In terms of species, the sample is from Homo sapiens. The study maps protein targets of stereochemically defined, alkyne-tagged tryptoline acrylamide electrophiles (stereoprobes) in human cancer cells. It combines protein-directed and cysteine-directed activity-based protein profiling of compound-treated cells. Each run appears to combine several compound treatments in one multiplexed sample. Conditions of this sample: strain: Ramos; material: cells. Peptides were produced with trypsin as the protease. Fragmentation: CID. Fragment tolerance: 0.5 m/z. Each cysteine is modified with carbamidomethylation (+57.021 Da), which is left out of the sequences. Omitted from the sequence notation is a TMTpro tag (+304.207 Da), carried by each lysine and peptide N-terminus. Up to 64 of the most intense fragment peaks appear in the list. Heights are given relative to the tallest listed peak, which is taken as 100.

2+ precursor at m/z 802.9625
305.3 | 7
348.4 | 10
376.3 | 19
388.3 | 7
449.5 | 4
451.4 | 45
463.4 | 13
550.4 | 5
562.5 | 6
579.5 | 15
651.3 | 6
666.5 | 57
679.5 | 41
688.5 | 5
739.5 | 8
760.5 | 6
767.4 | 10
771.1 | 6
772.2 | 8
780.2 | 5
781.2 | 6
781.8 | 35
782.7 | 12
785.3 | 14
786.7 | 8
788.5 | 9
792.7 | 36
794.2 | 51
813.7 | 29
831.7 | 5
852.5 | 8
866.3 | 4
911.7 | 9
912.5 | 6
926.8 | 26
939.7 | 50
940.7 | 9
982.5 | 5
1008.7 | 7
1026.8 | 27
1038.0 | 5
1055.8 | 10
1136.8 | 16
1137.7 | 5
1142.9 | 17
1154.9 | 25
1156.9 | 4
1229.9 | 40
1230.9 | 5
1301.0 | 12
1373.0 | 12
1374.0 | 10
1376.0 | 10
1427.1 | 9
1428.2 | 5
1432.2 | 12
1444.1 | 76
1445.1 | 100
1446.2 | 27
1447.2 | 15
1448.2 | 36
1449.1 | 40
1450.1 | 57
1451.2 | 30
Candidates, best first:
1) ASSELFSQK - 99%
Monoisotopic mass: 1603.9067 Da; Mass error: +2.4 ppm; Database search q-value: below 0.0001; Observed mass: 1603.910 Da; Residues the ladder does not order: none
Explained peaks:
666.5  y3
794.2  p-H2O 2+
939.7  b6
451.4  y1
679.5  b4
1229.9  y8
792.7  b5
813.7  y4
1026.8  b7
926.8  y5
1154.9  b8
376.3  b1
1142.9  y7
1136.8  b8-H2O
579.5  y2
463.4  b2
1055.8  y6
348.4  a1
911.7  a6
940.7  b6 iso1
1008.7  b7-H2O
562.5  y2-NH3
1230.9  y8 iso1
550.4  b3